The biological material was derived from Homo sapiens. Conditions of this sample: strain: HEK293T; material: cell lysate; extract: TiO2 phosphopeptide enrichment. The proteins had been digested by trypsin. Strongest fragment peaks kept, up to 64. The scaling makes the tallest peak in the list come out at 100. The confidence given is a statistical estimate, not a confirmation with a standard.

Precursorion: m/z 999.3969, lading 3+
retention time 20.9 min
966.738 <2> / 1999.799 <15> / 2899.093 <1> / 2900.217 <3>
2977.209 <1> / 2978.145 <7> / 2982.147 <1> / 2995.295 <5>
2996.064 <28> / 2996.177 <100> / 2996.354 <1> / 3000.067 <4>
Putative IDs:
#1 EKEEKES[Phospho]EDKPEIEDVGS[Phospho]DEEEEK (confidence 0.60)
Precursor neutral mass: 2995.169 Da
Identified fragments: 966.738 is precursor-H3PO4+++, 2996.177 is precursor+